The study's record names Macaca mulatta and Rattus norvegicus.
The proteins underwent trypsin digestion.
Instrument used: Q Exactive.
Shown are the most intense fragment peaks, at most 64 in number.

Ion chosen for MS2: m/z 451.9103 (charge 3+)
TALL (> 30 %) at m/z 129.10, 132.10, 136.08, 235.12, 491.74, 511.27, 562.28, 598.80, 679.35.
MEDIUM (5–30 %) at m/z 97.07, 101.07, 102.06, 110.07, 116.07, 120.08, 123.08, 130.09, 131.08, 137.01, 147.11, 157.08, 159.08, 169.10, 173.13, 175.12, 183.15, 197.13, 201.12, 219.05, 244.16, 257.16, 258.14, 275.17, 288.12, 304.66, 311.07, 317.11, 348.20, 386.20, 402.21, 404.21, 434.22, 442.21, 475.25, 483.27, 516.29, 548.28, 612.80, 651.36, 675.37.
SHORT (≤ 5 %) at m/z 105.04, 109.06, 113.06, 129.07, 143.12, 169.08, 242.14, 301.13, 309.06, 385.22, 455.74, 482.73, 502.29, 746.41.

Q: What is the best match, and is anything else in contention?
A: PHLYPALSAEQK - 0.99

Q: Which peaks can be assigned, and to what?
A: y1 (147.11); y2 (275.17); y3 (404.21); y4 (475.25); y5 (562.28); y6 (675.37); y7 (746.41); b2 (235.12); b3 (348.20); b4 (511.27); b5 2+ (304.66); b6 (679.35); y1-H2O (129.10); y1-NH3 (130.09); y2-H2O (257.16); y2-NH3 (258.14); y3-H2O (386.20); a4 (483.27); a6 (651.36); internal SA-CO (131.08); internal SA (159.08); internal PA (169.10); internal LS-CO (173.13); internal LS (201.12); internal SAE (288.12); immonium Q (101.07); immonium E (102.06); immonium H (110.07); immonium Y (136.08)

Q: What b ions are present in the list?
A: b2, b3, b4, b5 and b6.

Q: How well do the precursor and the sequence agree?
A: Using the theoretical m/z of 451.9102, one obtains an error of +0.2 ppm.